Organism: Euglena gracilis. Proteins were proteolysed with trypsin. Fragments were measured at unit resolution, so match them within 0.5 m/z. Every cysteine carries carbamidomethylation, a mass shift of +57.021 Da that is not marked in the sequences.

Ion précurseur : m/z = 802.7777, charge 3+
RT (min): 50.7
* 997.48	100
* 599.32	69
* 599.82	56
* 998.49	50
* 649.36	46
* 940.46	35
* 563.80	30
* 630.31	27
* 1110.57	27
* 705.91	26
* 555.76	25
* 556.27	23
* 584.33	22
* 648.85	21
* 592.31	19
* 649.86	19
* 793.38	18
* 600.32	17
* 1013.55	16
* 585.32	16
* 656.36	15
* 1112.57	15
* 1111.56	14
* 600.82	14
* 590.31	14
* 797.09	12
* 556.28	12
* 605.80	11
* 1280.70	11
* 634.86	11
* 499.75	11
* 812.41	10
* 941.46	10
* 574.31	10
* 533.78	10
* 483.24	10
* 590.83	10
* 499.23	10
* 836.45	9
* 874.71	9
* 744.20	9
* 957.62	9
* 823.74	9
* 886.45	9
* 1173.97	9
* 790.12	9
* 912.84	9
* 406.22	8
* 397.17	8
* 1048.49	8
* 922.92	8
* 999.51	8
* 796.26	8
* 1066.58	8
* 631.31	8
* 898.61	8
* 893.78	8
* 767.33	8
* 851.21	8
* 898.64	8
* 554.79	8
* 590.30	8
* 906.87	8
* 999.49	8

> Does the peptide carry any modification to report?
No, nothing to report.

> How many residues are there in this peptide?
The peptide has 21 residues.

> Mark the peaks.
483.24 [y4]; 630.31 [y5 +F]; 793.38 [y6 +Y]; 940.46 [y7 +F]; 997.48 [y8 +G]; 499.23 [y8++]; 1110.57 [y9 +L]; 605.80 [y10++ +V]; 1280.70 [y11 +A]; 406.22 [b7++]; 1013.55 [b9 +AM]; 563.80 [b10++ +I]; 599.32 [b11++ +A]; 649.36 [b12++ +V]; 705.91 [b13++ +L]; 554.79 [b10-H2O++]; 590.31 [b11-H2O++]; 797.09 [prec-H2O+++]; 631.31 [y5 isotope]; 941.46 [y7 isotope]; 998.49 [y8 isotope]; 1111.56 [y9 isotope]

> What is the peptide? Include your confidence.
ELKNGRLAMIAVLGFYFQHAK
Reliability: confident, 99%
Competing matches: none found

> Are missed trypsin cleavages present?
The peptide has 2, after K3 and R6.

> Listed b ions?
b7, b9, b10, b11, b12 and b13.

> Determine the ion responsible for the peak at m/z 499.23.
m/z 499.23 is identified as y8++, representing the last 8 residues (GFYFQHAK), charge 2+.

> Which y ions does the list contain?
y4, y5, y6, y7, y8, y9, y10 and y11.